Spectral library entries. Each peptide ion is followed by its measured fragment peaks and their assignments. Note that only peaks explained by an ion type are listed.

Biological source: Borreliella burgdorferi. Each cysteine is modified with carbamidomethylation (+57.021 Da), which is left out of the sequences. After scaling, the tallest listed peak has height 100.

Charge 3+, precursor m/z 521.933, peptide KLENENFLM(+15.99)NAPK
1. m/z 875.425 (13) <b7>
2. m/z 836.435 (7) <y7>
3. m/z 772.434 (8) <y7-CH4SO>
4. m/z 728.357 (26) <b6>
5. m/z 689.366 (15) <y6>
6. m/z 625.368 (11) <y6-CH4SO>
7. m/z 614.318 (9) <b5>
8. m/z 576.282 (36) <y5>
9. m/z 512.284 (16) <y5-CH4SO>
10. m/z 468.246 (12) <b4-NH3>
11. m/z 429.247 (15) <y4>
12. m/z 333.123 (8) <internal M(+15.99)NA>
13. m/z 315.203 (100) <y3>
14. m/z 297.192 (8) <y3-H2O>
15. m/z 244.165 (33) <y2>
16. m/z 242.187 (8) <b2>
17. m/z 147.113 (33) <y1>
18. m/z 130.086 (17) <y1-NH3>
19. m/z 129.102 (82) <y1-H2O>
20. m/z 120.081 (63) <immonium F>
21. m/z 102.055 (16) <immonium E>
Confidence in the match: very strong, 99%